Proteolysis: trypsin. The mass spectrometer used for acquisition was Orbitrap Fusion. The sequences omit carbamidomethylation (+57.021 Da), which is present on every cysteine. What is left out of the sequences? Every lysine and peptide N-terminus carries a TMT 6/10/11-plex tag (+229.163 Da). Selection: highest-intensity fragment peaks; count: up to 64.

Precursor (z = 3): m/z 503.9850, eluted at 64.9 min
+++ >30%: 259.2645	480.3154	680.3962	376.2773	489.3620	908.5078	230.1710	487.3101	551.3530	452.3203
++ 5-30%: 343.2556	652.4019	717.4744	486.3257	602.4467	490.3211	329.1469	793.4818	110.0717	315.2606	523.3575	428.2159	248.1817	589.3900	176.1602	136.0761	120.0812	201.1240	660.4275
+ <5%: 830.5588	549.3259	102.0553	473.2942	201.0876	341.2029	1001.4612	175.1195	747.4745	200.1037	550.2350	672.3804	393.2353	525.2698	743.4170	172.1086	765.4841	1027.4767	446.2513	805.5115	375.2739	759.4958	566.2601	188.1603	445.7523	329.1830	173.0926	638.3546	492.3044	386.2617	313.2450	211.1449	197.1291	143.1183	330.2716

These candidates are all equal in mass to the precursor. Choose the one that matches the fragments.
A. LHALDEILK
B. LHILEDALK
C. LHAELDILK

Option: C; peptide: LHAELDILK. Count the b and y ions that match: 7 for A, 4 for B and 11 for C.

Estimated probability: 0.99
Assignments: b2 (480.3154); b4 (680.3962); y1 (376.2773); y2 (489.3620); b6 (908.5078); cleaved tag (230.1710); b3 (551.3530); a2 (452.3203); b1 (343.2556); a4 (652.4019); y4 (717.4744); y3 (602.4467); b5 (793.4818); H immonium (110.0717); a1 (315.2606); a3 (523.3575); y5 (830.5588); E immonium (102.0553); internal AE (201.0876); a5 (765.4841); b6-H2O++ iso1 (446.2513); b6-H2O++ (445.7523); internal AE-CO (173.0926)